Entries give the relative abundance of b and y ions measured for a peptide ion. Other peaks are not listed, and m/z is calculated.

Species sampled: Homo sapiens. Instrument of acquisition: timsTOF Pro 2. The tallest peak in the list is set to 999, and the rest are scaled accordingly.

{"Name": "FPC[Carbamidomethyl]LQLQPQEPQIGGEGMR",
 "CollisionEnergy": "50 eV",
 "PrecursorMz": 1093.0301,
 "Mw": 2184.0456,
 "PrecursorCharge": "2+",
 "moz": [405.1591, 518.2432, 549.2449, 606.2664, 646.3018, 719.3505, 759.3858, 887.4444, 944.4619, 1298.6157],
 "i": [446, 659, 213, 687, 482, 999, 794, 439, 850, 588],
 "ann": ["b3", "b4", "y5", "y6", "b5", "y7", "b6", "b7", "y9", "y12"]}

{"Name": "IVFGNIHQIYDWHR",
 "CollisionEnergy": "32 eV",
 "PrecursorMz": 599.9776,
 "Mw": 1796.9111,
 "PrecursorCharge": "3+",
 "moz": [498.2572, 509.2487, 577.7781, 613.2841, 719.8524, 776.3475, 793.3866, 842.9208, 889.4315, 909.4941, 1017.4901, 1154.5490],
 "i": [604, 355, 309, 322, 468, 392, 999, 674, 149, 239, 923, 551],
 "ann": ["y3", "y7++", "y8++", "y4", "y11++", "y5", "y12++", "y13++", "y6", "b8", "y7", "y8"]}

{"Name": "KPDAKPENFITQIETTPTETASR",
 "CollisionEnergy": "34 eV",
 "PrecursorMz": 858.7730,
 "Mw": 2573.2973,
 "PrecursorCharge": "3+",
 "moz": [333.1881, 440.7298, 603.3041, 664.3260, 667.3333, 685.3591, 741.9012, 761.3788, 806.4225, 856.9464, 862.4265, 907.4702, 963.4742, 1092.5167, 1140.6047, 1205.6008, 1241.6525, 1333.6594],
 "i": [314, 617, 765, 623, 999, 777, 962, 308, 833, 943, 715, 721, 598, 462, 284, 389, 271, 413],
 "ann": ["y3", "b8++", "y11++", "y6", "y12++", "b12++", "b13++", "y7", "b14++", "b15++", "y8", "b16++", "y9", "y10", "b10", "y11", "b11", "y12"]}

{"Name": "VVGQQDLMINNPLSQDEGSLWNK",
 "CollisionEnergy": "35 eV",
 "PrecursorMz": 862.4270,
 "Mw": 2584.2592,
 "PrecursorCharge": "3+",
 "moz": [261.1557, 447.2350, 512.2827, 538.7540, 560.3191, 582.2700, 627.3097, 647.3511, 704.3726, 740.3937, 744.3599, 801.3813, 833.4152, 857.9234, 871.4342, 948.4421, 984.5183, 1076.5007, 1163.5327, 1165.5577, 1212.6041, 1276.6168, 1373.6696],
 "i": [540, 999, 385, 776, 317, 733, 745, 397, 565, 652, 416, 385, 317, 658, 608, 422, 515, 546, 733, 118, 397, 682, 254],
 "ann": ["y2", "y3", "b5", "y9++", "y4", "y10++", "b6", "y5", "y6", "b7", "y13++", "y14++", "y7", "y15++", "b8", "y8", "b9", "y9", "y10", "y20++", "b11", "y11", "y12"]}